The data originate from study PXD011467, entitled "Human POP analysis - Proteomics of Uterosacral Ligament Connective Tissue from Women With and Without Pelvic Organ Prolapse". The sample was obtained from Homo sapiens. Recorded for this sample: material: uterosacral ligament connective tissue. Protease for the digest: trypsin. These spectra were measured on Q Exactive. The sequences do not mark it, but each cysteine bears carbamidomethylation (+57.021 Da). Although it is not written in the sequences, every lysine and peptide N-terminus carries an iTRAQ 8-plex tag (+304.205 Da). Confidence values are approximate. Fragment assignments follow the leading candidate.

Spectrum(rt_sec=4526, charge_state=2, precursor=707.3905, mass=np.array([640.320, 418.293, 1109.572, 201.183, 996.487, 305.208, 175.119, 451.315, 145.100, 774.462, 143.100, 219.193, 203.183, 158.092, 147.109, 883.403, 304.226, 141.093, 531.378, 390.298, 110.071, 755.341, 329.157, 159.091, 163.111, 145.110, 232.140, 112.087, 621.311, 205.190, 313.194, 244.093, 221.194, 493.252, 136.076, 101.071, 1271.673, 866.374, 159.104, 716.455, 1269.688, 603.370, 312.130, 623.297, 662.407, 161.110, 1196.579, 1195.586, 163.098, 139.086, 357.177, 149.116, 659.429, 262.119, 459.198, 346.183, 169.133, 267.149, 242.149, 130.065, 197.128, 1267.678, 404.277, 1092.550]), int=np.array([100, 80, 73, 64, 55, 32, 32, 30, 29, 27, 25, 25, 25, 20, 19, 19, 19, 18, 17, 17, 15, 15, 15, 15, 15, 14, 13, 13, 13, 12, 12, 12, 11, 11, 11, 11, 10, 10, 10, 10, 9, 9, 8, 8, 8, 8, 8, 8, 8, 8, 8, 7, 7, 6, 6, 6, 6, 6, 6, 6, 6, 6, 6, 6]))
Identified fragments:
y1 +R	175.119
y2 +G	232.140
y3 +N	346.183
y4 +F	493.252
y5 +F	640.320
y6 +D	755.341
y7 +Q	883.403
y8 +L	996.487
b1 +L	418.293
b2 +L	531.378
b3 +Q	659.429
b4 +D	774.462
y1-NH3	158.092
y3-NH3	329.157
y5-NH3	623.297
y7-NH3	866.374
a1	390.298
int. LQD	357.177
immonium Q	101.071
immonium R-NH3	112.087
Peptide: LLQDFFNGR - 99%
Modifications: only the fixed ones
Precursor error: -3.9 ppm
Intensity explained: 42%
Bond coverage: 8 of 8
Precursor neutral mass: 1412.766 Da
Residues whose order the peaks leave open: none